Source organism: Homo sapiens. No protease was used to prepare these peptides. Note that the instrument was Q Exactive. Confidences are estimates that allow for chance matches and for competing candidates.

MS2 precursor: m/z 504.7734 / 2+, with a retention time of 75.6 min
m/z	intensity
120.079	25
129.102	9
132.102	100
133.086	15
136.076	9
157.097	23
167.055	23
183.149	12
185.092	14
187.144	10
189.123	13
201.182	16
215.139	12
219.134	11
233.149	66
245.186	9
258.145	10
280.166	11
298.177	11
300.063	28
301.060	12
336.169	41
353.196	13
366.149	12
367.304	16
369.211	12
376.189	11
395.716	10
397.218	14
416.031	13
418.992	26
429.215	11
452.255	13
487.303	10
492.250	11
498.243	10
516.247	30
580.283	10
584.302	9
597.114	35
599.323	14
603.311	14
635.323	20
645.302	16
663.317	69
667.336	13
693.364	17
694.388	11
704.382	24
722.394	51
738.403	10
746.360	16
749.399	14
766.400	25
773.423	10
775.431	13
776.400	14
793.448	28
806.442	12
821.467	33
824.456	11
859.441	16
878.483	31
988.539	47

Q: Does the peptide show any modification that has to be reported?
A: Modified: yes (oxidation on M5).

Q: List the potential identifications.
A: SPIAM(+15.99)FLTI
Confidence: high
Alternative assignments: none close

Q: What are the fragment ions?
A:
m/z 120.079: F immonium
m/z 132.102: y_1
m/z 157.097: a_2
m/z 185.092: b_2
m/z 215.139: y_2-H2O
m/z 233.149: y_2
m/z 280.166: b_3-H2O
m/z 298.177: b_3
m/z 366.149: int AM(+15.99)F
m/z 369.211: b_4
m/z 429.215: int PIAM(+15.99)
m/z 498.243: b_5-H2O
m/z 516.247: b_5
m/z 635.323: a_6
m/z 645.302: b_6-H2O
m/z 663.317: b_6
m/z 693.364: y_6-H2O
m/z 776.400: b_7
m/z 806.442: y_7-H2O
m/z 824.456: y_7
m/z 859.441: b_8-H2O